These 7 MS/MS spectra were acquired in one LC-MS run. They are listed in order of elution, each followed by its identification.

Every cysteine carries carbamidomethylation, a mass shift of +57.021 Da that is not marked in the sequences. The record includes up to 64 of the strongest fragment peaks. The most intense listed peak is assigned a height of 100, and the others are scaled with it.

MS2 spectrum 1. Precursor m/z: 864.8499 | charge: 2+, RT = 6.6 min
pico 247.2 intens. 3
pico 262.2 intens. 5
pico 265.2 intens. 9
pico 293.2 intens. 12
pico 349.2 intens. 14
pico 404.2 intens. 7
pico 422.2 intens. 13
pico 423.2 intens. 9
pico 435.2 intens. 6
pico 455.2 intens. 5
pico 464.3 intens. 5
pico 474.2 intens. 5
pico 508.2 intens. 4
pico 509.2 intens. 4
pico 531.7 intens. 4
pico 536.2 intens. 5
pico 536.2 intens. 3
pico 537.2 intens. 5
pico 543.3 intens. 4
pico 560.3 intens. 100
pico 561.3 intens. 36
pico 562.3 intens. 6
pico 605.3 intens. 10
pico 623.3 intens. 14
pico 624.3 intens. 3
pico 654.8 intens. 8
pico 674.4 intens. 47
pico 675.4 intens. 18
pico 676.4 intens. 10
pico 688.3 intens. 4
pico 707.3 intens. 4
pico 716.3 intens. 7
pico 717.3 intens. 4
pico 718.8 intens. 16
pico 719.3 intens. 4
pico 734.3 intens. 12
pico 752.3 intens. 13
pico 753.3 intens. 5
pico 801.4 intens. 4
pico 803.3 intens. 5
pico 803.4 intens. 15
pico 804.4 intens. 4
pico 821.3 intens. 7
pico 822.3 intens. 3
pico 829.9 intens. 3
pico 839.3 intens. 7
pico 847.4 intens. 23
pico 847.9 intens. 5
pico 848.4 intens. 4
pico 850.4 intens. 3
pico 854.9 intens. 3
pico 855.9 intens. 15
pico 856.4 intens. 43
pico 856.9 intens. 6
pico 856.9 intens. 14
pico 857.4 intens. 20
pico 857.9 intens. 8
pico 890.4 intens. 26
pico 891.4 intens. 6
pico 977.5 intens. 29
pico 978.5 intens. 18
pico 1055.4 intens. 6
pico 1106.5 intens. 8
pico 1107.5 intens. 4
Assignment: EYENSESSENPNSSR, secure
Calculated monoisotopic mass: 1727.6871 Da; Mass error: -1.1 ppm; Species: Saccharomyces cerevisiae; Order not shown by the fragments: E1-Y2, P11-N12, S14-R15
Assigned peaks: y2 = 262.2, a2 = 265.2, b2 = 293.2, y3 = 349.2, b3-H2O = 404.2, b3 = 422.2, a4 = 508.2, b4 = 536.2, y5-NH3 = 543.3, y5 = 560.3, y5 iso1 = 561.3, b5-H2O = 605.3, b5 = 623.3, b5 iso1 = 624.3, y6 = 674.4, y6 iso1 = 675.4, y13²⁺ = 718.8, b6-H2O = 734.3, b6 = 752.3, b6 iso1 = 753.3, y7 = 803.4, y7 iso1 = 804.4, b7-H2O = 821.3, b7 = 839.3, p-H2O²⁺ = 855.9, y8 = 890.4, y8 iso1 = 891.4, y9 = 977.5, y9 iso1 = 978.5, b9 = 1055.4, y10 = 1106.5, y10 iso1 = 1107.5

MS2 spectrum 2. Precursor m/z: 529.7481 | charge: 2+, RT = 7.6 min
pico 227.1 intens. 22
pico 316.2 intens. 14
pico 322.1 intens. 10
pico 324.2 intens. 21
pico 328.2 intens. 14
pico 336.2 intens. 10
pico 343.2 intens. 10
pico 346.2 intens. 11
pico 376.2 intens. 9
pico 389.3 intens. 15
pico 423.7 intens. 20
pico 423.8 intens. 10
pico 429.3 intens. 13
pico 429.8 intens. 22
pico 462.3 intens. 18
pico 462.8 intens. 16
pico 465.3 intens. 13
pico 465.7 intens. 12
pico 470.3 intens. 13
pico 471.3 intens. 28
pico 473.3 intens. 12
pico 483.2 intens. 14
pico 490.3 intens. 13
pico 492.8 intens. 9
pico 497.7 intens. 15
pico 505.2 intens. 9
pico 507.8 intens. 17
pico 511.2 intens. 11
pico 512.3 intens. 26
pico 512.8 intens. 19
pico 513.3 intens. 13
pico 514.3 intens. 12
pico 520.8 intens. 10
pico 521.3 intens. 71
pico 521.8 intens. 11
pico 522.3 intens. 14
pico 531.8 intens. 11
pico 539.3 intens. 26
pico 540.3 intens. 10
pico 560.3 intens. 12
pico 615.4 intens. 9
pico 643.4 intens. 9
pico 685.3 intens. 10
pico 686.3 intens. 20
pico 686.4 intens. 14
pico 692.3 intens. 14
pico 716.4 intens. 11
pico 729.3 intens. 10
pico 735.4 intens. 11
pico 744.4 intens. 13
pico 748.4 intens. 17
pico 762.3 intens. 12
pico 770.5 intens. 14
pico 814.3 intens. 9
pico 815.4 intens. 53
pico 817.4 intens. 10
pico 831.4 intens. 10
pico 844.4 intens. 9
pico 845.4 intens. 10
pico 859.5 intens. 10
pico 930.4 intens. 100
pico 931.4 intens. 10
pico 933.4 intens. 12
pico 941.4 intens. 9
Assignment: KDEFYNSR, secure
Calculated monoisotopic mass: 1057.4829 Da; Mass error: -1.2 ppm; Species: Saccharomyces cerevisiae; Order not shown by the fragments: N6-R8
Assigned peaks: b2-NH3 = 227.1, y3 = 376.2, y7²⁺ = 465.7, p-H2O²⁺ = 520.8, y4 = 539.3, y4 iso1 = 540.3, y5 = 686.3, y6 = 815.4, y7 = 930.4, y7 iso1 = 931.4

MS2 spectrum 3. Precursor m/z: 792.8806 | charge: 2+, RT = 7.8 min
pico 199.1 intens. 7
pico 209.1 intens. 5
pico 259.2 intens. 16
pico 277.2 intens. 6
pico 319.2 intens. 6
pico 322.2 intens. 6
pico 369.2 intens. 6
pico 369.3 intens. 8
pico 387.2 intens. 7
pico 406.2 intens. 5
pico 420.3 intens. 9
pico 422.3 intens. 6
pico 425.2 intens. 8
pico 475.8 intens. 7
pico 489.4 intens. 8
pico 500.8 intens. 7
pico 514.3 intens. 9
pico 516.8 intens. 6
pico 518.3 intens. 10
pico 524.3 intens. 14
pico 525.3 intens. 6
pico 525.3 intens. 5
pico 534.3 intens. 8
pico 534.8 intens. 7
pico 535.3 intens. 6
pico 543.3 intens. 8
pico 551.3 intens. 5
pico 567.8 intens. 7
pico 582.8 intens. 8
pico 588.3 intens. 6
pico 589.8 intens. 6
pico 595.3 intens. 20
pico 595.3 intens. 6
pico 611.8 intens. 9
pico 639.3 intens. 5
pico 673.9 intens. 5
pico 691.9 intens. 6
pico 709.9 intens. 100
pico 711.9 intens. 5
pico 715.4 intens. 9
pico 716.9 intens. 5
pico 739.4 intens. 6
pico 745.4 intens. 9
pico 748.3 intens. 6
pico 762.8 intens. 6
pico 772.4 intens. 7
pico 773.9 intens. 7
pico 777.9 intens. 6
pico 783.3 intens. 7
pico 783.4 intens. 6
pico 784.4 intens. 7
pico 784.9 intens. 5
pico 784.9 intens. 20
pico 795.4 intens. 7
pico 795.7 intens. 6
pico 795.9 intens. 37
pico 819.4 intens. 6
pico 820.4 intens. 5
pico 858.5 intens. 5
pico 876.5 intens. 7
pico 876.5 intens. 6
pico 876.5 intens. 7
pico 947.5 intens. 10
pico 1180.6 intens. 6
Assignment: HASEVAENQTLEEK, probable
Calculated monoisotopic mass: 1583.7427 Da; Mass error: +2.5 ppm; Species: Saccharomyces cerevisiae; Order not shown by the fragments: H1-A2, S3-E4, E7-T10, E12-K14
Assigned peaks: b2 = 209.1, y2-NH3 = 259.2, y3-H2O = 387.2, b4 = 425.2, y4 = 518.3, b5 = 524.3, b5 iso1 = 525.3, b10²⁺ = 534.3, b6 = 595.3, y13-H2O²⁺ = 715.4, b11 = 1180.6

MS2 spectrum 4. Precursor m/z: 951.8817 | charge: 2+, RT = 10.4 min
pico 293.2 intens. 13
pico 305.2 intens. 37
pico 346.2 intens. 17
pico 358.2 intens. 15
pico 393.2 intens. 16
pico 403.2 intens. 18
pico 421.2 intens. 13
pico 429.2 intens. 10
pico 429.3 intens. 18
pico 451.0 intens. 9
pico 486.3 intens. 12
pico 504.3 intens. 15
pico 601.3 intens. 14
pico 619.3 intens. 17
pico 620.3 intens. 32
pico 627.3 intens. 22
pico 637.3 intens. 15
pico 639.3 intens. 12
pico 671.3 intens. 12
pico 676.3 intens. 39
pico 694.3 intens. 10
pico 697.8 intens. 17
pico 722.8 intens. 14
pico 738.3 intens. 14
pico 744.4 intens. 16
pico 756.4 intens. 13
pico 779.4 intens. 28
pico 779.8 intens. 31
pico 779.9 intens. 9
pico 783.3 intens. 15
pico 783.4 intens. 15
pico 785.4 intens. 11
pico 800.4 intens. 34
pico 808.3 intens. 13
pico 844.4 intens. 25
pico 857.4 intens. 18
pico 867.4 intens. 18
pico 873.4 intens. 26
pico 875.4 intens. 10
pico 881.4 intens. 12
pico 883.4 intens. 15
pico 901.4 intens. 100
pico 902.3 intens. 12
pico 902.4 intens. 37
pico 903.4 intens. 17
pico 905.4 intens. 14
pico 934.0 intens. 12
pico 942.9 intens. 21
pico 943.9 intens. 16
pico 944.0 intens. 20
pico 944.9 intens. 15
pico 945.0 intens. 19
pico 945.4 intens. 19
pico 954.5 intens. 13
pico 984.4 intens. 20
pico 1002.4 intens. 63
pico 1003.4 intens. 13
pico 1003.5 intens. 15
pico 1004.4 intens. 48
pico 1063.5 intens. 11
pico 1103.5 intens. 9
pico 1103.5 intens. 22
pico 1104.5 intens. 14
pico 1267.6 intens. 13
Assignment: DTEYQYTPPDDNSDDK, probable
Calculated monoisotopic mass: 1901.7439 Da; Mass error: +2.6 ppm; Species: Saccharomyces cerevisiae; Order not shown by the fragments: D1-E3, D10-K16
Assigned peaks: b3 = 346.2, b5-H2O = 619.3, b5-NH3 = 620.3, b5 = 637.3, y6-NH3 = 676.3, y12²⁺ = 697.8, y13²⁺ = 779.8, b6-NH3 = 783.3, b6 = 800.4, y7 = 808.3, a7 = 873.4, b7-H2O = 883.4, b7 = 901.4, b7 iso1 = 902.3, y8 = 905.4, p-H2O²⁺ = 942.9, y9-H2O = 984.4, y9 = 1002.4, y9 iso1 = 1003.4, y10 = 1103.5, y10 iso1 = 1104.5

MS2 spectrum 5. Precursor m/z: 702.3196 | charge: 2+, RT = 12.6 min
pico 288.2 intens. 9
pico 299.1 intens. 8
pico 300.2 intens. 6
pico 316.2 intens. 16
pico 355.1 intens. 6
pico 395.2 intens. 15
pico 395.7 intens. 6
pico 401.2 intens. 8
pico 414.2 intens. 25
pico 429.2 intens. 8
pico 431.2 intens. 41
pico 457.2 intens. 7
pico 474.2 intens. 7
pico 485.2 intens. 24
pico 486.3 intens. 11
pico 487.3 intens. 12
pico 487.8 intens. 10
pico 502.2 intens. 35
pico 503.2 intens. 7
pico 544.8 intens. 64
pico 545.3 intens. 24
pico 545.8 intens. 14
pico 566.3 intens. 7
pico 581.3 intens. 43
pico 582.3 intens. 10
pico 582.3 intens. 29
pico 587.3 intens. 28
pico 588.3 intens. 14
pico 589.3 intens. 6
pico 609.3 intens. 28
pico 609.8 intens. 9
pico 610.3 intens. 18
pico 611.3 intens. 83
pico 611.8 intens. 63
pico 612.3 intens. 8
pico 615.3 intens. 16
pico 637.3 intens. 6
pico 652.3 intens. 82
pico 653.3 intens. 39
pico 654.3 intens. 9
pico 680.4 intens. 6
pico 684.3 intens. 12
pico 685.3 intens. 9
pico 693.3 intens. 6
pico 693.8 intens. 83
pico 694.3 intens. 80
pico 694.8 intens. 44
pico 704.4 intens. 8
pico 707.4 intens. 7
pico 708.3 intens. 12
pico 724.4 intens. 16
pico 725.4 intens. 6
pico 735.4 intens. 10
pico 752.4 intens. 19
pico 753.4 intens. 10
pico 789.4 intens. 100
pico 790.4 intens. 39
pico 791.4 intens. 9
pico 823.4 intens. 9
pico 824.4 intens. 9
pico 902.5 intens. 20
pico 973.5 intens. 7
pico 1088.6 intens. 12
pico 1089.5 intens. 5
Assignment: WEDALHAYNER, secure
Calculated monoisotopic mass: 1402.6266 Da; Mass error: -1.4 ppm; Species: Saccharomyces cerevisiae; Order not shown by the fragments: Y8-R11
Assigned peaks: a2 = 288.2, b2-NH3 = 299.1, b2 = 316.2, y6²⁺ = 395.2, y3-NH3 = 401.2, b3 = 431.2, a4 = 474.2, y8²⁺ = 487.3, b4 = 502.2, b4 iso1 = 503.2, y9²⁺ = 544.8, y4 = 581.3, y4 iso1 = 582.3, a5 = 587.3, y10²⁺ = 609.3, b5 = 615.3, y5 = 652.3, y5 iso1 = 653.3, p-H2O²⁺ = 693.3, a6 = 724.4, b6 = 752.4, b6 iso1 = 753.4, y6 = 789.4, y6 iso1 = 790.4, b7 = 823.4, y7 = 902.5, y8 = 973.5, y9 = 1088.6, y9 iso1 = 1089.5

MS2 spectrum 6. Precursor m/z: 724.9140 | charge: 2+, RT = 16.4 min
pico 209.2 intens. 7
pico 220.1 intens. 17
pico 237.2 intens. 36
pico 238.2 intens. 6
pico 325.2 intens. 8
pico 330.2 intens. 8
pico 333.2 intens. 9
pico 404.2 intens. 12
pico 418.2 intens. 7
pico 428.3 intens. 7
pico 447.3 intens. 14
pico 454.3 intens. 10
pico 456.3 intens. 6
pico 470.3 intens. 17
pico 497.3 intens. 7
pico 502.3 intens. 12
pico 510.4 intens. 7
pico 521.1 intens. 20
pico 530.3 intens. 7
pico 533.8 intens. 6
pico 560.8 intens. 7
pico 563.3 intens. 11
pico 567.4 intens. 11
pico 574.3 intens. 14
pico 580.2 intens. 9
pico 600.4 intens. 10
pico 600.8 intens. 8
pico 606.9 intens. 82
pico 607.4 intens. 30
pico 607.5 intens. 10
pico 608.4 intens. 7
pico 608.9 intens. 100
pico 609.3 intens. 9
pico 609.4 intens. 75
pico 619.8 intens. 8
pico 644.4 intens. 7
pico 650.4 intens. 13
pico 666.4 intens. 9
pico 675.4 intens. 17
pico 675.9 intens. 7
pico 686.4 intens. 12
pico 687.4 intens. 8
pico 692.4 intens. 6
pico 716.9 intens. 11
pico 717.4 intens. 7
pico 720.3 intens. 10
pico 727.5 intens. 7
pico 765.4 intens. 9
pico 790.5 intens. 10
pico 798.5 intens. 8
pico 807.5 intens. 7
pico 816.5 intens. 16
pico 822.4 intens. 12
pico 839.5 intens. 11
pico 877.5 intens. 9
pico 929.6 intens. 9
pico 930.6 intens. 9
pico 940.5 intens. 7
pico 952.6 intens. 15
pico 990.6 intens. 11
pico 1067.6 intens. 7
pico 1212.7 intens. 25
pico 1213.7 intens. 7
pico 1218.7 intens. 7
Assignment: VHPYITVELLHK, probable
Calculated monoisotopic mass: 1447.8187 Da; Mass error: -3.6 ppm; Species: Saccharomyces cerevisiae; Order not shown by the fragments: P3-Y4, T6-E8, L9-K12
Assigned peaks: a2 = 209.2, b2 = 237.2, b8²⁺ = 470.3, b4 = 497.3, y4 = 510.4, y10²⁺ = 606.9, y11²⁺ = 675.4, y7-NH3 = 822.4, y7 = 839.5, y8 = 952.6, y10 = 1212.7, y10 iso1 = 1213.7

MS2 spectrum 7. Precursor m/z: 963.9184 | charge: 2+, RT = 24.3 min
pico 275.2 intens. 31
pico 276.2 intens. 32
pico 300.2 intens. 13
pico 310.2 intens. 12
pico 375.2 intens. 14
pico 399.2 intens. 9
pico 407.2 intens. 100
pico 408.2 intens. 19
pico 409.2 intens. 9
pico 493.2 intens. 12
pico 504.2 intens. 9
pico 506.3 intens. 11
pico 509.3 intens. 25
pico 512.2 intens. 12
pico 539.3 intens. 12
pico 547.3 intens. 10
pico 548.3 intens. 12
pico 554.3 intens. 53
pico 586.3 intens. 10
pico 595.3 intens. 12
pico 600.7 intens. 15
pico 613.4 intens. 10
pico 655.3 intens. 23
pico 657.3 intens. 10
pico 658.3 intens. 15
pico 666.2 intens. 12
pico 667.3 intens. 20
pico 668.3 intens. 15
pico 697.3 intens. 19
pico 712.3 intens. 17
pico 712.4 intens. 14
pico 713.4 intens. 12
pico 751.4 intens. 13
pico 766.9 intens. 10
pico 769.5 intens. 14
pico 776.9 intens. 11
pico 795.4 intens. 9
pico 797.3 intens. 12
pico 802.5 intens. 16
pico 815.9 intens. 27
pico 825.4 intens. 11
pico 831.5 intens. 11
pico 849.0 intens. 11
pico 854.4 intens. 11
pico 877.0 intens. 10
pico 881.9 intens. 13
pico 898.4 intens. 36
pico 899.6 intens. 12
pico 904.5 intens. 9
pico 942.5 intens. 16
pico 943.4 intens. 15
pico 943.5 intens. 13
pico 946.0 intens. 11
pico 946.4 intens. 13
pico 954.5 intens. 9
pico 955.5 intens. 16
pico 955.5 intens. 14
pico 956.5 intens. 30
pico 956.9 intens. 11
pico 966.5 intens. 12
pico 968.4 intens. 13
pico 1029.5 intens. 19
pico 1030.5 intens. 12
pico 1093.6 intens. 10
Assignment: MFQFTGWSFEEDFQK, secure
Calculated monoisotopic mass: 1925.8294 Da; Mass error: -3.7 ppm; Species: Saccharomyces cerevisiae; Order not shown by the fragments: M1-Q3, E10-F13, Q14-K15
Assigned peaks: y2 = 275.2, b3 = 407.2, b3 iso1 = 408.2, b4 = 554.3, b5 = 655.3, b6 = 712.3, y6 = 795.4, b7 = 898.4, b7 iso1 = 899.6, y7 = 942.5, b8-NH3 = 968.4, y8 = 1029.5, y8 iso1 = 1030.5

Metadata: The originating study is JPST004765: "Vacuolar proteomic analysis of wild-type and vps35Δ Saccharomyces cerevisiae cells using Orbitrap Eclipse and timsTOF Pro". This sample is of Saccharomyces cerevisiae origin. The sample: strain: BY4741; material: isolated vacuoles; genotype: vps35 deletion; time: stationary phase. The proteins underwent trypsin digestion. Expect fragment mass errors of up to 0.5 m/z.